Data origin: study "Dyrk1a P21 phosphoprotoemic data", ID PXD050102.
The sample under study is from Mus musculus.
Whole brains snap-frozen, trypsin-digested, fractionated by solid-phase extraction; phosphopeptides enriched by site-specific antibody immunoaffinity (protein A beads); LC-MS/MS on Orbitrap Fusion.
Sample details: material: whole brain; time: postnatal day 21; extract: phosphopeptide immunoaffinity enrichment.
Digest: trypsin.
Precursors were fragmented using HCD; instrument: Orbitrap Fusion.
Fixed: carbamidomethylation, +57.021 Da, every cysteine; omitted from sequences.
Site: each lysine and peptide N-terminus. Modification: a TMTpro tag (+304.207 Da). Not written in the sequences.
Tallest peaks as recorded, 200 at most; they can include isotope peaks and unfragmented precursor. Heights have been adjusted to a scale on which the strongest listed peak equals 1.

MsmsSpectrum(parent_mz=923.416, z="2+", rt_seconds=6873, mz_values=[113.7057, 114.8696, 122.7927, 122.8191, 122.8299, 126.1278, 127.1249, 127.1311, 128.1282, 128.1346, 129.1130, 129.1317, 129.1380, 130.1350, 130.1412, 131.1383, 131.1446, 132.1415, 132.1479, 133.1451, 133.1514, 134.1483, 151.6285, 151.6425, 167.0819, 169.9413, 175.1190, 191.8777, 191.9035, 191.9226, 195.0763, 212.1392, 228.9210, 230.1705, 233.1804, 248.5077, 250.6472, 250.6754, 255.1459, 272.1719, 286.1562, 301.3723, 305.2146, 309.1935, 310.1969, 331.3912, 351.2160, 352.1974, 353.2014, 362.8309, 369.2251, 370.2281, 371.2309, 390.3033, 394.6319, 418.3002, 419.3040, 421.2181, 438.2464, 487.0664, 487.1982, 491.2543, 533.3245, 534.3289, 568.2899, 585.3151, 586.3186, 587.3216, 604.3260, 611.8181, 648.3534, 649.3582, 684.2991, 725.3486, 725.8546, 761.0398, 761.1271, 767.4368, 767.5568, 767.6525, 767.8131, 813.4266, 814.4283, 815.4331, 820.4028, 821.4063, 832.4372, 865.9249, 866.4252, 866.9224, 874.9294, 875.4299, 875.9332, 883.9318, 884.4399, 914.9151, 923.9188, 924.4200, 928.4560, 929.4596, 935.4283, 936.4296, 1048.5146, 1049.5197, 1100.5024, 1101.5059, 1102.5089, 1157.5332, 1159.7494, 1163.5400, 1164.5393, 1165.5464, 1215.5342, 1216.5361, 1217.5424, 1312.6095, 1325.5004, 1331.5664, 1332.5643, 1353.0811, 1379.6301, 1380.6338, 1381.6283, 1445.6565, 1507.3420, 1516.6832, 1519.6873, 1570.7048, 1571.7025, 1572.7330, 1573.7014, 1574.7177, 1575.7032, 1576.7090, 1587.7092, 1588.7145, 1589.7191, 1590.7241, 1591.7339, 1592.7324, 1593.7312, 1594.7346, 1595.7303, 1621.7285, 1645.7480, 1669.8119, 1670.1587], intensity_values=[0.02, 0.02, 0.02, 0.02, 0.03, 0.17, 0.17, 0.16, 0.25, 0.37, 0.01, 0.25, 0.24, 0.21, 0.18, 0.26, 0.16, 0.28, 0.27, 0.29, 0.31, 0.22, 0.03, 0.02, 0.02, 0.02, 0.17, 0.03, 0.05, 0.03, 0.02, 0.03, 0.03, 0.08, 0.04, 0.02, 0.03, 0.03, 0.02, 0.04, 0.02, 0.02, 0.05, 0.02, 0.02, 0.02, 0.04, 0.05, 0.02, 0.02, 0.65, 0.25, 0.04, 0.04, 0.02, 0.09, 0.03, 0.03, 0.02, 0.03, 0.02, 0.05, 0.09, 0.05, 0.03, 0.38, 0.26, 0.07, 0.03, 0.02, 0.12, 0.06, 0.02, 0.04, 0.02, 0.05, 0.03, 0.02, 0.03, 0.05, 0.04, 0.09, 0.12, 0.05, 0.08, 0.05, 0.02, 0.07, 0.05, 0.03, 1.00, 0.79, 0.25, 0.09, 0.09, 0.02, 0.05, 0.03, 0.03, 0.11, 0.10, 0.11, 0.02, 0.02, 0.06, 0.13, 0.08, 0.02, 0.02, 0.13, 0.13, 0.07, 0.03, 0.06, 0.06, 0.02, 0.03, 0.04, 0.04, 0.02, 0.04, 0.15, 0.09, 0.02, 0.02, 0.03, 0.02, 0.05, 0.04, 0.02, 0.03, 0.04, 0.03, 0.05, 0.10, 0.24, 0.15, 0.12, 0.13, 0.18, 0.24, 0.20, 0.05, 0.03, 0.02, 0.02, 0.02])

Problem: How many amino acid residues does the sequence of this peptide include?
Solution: Its length is 13 residues.

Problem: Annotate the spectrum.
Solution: y_1 +R 175.1190; y_2 +P 272.1719; y_3 +P 369.2251; b_1 +L 418.3002; b_2 +D 533.3245; b_3 +D 648.3534; b_5 +GD 820.4028; b_6 +D 935.4283; b_7 +L 1048.5146; b_8 +D 1163.5400; y_2-NH3 255.1459; y_3-H2O 351.2160; y_3-NH3 352.1974; y_4-H3PO4 438.2464; y_5-H3PO4 585.3151; y_7-H3PO4 813.4266; y_8-H3PO4 928.4560; y_10-H3PO4 1100.5024; y_11-H3PO4 1215.5342; b_10-H3PO4 1379.6301; a_1 390.3033; R immonium 129.1130; intact tag 305.2146; tag reporter 126.1278; tag reporter 127.1249; tag reporter 127.1311; tag reporter 128.1282; tag reporter 128.1346; tag reporter 129.1317; tag reporter 129.1380; tag reporter 130.1350; tag reporter 130.1412; tag reporter 131.1383; tag reporter 131.1446; tag reporter 132.1415; tag reporter 132.1479; tag reporter 133.1451; tag reporter 133.1514; tag reporter 134.1483; y_3-NH3 iso1 353.2014; y_3 iso1 370.2281; y_3 iso2 371.2309; b_1 iso1 419.3040; b_2 iso1 534.3289; y_5-H3PO4 iso1 586.3186; y_5-H3PO4 iso2 587.3216; b_3 iso1 649.3582; b_5 iso1 821.4063; b_6 iso1 936.4296; b_7 iso1 1049.5197; b_8 iso1 1164.5393; b_8 iso2 1165.5464

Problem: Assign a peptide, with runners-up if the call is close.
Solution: LDDGDDLDFS(+79.97)PPR (confidence 99%)

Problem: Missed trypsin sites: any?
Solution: No missed sites.